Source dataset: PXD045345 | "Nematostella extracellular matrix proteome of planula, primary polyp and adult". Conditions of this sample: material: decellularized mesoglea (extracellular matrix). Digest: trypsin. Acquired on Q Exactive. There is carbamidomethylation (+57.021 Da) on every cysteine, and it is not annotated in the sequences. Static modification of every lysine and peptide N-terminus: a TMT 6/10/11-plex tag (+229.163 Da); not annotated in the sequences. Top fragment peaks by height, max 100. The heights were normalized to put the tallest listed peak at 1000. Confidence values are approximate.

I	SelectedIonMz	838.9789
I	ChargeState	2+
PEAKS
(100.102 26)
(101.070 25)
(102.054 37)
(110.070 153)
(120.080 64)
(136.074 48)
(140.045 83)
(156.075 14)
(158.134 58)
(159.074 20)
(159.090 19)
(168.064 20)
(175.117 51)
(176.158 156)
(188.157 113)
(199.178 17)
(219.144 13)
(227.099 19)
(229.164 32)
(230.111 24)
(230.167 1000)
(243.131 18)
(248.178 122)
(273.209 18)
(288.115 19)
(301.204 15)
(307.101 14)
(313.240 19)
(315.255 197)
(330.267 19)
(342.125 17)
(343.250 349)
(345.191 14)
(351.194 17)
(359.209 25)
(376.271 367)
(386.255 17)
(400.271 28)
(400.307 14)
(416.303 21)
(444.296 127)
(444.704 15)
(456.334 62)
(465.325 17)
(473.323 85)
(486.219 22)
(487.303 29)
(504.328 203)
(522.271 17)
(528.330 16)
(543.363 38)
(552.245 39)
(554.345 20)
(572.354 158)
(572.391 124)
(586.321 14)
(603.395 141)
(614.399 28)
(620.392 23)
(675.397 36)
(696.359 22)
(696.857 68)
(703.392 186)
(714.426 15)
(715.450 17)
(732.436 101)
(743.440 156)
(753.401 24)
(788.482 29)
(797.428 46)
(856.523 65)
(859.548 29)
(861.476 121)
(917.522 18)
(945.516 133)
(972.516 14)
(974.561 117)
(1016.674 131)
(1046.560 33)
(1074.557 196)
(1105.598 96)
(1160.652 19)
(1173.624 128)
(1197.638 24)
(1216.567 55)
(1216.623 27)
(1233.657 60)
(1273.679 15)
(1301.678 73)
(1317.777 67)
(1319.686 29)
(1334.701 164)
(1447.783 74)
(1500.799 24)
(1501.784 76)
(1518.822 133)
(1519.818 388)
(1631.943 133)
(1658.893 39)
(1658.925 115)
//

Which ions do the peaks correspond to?
101.07 (imm(Q)), 102.05 (imm(E)), 230.17 (whole tag), 315.26 (a1), 343.25 (b1), 376.27 (y1), 416.30 (a2), 444.30 (b2), 487.30 (y2-NH3), 504.33 (y2), 554.35 (b3-H2O), 572.35 (b3), 603.40 (y3), 675.40 (a4), 703.39 (b4), 714.43 (y4-H2O), 732.44 (y4), 861.48 (y5), 917.52 (a6), 945.52 (b6), 974.56 (y6), 1046.56 (a7), 1074.56 (b7), 1105.60 (y7), 1173.62 (b8), 1216.62 (y8-NH3), 1233.66 (y8), 1273.68 (a9), 1301.68 (b9), 1334.70 (y9)

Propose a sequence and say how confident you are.
#1 LTQMLEEVQK	very strong

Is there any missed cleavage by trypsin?
Count: 0.

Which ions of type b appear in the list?
b1, b2, b3, b4, b6, b7, b8 and b9.

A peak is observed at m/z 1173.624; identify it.
m/z 1173.624 = b8; the first 8 residues (LTQMLEEV), charge 1+.